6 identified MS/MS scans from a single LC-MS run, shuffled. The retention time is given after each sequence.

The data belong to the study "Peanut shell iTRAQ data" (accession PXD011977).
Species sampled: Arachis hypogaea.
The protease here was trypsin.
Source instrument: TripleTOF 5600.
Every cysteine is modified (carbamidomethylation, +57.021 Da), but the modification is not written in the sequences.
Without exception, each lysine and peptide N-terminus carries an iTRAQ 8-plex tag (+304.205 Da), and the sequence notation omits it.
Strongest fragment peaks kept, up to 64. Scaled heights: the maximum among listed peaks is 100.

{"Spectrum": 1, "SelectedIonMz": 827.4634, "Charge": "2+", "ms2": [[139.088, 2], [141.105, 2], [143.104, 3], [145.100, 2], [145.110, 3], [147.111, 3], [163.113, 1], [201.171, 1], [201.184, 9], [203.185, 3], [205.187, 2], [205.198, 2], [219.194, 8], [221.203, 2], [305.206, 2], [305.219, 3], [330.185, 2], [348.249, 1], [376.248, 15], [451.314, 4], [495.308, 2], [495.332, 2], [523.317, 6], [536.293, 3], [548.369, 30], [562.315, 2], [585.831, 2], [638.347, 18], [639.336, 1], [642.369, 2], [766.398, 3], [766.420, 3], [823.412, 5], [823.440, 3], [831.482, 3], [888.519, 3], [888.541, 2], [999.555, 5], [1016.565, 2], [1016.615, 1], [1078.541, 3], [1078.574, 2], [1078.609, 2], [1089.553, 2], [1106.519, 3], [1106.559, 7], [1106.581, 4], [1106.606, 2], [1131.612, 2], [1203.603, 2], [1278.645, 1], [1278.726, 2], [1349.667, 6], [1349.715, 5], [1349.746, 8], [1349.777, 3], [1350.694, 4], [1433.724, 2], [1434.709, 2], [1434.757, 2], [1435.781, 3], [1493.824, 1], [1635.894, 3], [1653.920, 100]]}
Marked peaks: a1 = 348.25; b1 = 376.25; y1 = 451.31; b2 = 523.32; y2 = 548.37; b3 = 638.35; b4 = 766.40; b5 = 823.41; y5 = 888.52; y6-NH3 = 999.56; y6 = 1016.57; b7 = 1106.56; y7 = 1131.61; b8 = 1203.60; prec = 1653.92
Best candidate: AFDQGPWPK
Match confidence: 99%
Alternative assignments: none found
tR = 19.1 min

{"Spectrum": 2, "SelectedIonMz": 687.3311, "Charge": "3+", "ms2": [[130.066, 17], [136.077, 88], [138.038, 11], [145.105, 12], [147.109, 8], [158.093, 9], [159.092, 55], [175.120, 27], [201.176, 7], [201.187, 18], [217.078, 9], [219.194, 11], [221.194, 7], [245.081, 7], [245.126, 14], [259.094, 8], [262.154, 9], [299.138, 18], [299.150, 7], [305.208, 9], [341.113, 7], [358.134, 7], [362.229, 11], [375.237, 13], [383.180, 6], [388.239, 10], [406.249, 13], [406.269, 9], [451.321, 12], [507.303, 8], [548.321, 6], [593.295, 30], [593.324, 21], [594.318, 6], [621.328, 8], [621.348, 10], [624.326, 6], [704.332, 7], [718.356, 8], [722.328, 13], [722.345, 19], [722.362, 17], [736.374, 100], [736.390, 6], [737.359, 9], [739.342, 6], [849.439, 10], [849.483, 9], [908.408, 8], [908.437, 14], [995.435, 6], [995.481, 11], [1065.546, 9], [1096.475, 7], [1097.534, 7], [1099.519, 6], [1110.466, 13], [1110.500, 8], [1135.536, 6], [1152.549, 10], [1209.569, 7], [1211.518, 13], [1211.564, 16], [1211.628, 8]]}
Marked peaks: y1-NH3 = 158.09; W immonium = 159.09; y1 = 175.12; y2-NH3 = 245.13; y2 = 262.15; y3 = 375.24; b2 = 507.30; b3 = 621.35; y6-H2O = 704.33; b4-H2O = 718.36; y6 = 722.35; b4 = 736.37; y7 = 908.44; y8 = 995.48; b7 = 1065.55; y9 = 1110.50; b8-NH3 = 1135.54; b8 = 1152.55; y10 = 1211.52
Best candidate: TTNDITDSWESMISR
Match confidence: 99%
Alternative assignments: none found
tR = 39.0 min

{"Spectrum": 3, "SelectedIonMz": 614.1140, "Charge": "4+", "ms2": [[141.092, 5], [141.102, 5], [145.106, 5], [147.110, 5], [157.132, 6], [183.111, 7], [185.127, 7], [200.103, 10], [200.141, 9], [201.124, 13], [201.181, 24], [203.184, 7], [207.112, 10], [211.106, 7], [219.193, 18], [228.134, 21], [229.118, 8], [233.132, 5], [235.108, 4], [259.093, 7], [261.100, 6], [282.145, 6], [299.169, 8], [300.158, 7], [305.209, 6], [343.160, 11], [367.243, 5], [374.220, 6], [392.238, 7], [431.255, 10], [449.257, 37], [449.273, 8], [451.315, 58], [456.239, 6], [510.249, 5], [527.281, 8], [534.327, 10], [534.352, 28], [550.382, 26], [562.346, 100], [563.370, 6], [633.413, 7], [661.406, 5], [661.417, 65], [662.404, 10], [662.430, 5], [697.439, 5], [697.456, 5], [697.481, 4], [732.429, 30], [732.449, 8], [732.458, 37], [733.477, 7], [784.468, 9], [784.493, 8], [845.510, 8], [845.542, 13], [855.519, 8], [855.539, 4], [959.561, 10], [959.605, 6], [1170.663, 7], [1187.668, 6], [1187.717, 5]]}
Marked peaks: internal AL-CO = 157.13; internal AL = 185.13; internal AQ = 200.10; internal LN-CO = 200.14; internal LD-CO = 201.12; internal SF-CO = 207.11; internal LN = 228.13; internal LD = 229.12; internal SF = 235.11; internal ALN = 299.17; internal DLA = 300.16; internal NLD = 343.16; b1 = 392.24; b2-H2O = 431.26; b2 = 449.27; y1 = 451.32; a3 = 534.35; y2 = 550.38; b3 = 562.35; b4 = 661.42; y3 = 697.46; b5 = 732.46; y4 = 784.49; b6 = 845.54; y5 = 855.52; b9-NH3 = 1170.66; b9 = 1187.72
Best candidate: SGLVALNLDLAQVASFVK
Match confidence: 99%
Alternative assignments: none found
tR = 57.2 min

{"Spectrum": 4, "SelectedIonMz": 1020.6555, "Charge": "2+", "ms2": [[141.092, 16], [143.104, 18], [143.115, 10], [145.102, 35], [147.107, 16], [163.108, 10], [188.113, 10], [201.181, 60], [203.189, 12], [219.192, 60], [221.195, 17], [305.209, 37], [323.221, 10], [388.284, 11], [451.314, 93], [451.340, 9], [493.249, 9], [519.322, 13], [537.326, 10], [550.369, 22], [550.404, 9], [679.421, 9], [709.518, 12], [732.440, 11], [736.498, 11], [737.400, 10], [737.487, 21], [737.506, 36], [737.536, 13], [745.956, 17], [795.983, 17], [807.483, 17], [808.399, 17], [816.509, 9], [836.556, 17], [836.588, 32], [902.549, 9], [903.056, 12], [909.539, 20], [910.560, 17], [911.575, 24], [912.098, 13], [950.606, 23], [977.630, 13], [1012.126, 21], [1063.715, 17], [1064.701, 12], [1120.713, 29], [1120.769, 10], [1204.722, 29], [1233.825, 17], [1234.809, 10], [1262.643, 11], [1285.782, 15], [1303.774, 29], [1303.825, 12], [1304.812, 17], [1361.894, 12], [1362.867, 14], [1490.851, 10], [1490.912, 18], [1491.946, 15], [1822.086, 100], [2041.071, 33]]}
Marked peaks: tag ion = 305.21; y1 = 451.31; y7-NH3++ = 537.33; y3 = 679.42; a1 = 709.52; b1 = 737.51; b8++ = 745.96; y4 = 807.48; b2 = 836.59; y5-H2O = 902.55; b3 = 950.61; prec-NH3++ = 1012.13; b4 = 1063.72; b5 = 1120.71; y8 = 1204.72; b6 = 1233.83; y9-H2O = 1285.78; y9 = 1303.77; b7 = 1361.89; b8 = 1490.91
Best candidate: KVNLGIQEVK
Match confidence: 99%
Alternative assignments: none found
tR = 13.8 min

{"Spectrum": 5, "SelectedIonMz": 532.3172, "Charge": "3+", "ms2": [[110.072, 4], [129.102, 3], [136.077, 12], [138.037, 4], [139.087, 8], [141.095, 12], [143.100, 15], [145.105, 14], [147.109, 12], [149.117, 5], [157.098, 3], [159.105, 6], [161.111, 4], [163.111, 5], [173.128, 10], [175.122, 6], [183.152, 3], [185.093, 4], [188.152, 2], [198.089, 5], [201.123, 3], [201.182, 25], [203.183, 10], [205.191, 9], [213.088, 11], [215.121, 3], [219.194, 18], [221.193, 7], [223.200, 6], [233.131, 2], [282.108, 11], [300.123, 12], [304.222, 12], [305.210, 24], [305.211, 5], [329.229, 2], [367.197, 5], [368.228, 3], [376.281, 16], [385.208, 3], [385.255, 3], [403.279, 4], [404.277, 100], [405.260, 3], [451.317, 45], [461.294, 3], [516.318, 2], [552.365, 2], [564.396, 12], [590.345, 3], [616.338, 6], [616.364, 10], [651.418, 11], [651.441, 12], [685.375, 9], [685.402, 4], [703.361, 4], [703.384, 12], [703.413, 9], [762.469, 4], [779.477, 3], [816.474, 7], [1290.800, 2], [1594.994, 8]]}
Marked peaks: tag ion = 305.21; a1 = 376.28; b1 = 404.28; y1 = 451.32; y2 = 564.40; b3 = 616.36; y3 = 651.44; b4-H2O = 685.38; b4 = 703.38; y4-NH3 = 762.47; b5 = 816.47
Best candidate: VPDSLQSLK
Match confidence: 99%
Alternative assignments: none found
tR = 20.0 min

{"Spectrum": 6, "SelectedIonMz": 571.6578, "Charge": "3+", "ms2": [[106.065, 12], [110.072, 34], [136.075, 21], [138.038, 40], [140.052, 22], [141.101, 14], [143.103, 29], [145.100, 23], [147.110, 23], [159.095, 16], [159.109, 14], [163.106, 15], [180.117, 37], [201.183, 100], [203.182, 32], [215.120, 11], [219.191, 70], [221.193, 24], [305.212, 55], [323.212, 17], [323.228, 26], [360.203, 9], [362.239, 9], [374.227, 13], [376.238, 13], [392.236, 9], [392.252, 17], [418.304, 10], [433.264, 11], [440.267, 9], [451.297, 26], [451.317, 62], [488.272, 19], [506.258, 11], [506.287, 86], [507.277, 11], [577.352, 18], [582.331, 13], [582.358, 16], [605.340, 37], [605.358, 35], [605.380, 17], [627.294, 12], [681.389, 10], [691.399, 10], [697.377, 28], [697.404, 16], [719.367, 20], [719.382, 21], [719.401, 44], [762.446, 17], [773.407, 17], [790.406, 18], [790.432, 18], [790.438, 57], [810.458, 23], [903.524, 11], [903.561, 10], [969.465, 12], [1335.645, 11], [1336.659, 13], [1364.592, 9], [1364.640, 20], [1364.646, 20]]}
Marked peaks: tag ion = 305.21; b1 = 392.25; y1 = 451.32; b2-H2O = 488.27; b2 = 506.29; a3 = 577.35; y2 = 582.36; b3 = 605.36; y3 = 697.38; b4 = 719.40; a5 = 762.45; b5-NH3 = 773.41; b5 = 790.44; y4 = 810.46; b6 = 903.52
Best candidate: SNVNALIDMK
Match confidence: 99%
Alternative assignments: none found
tR = 22.1 min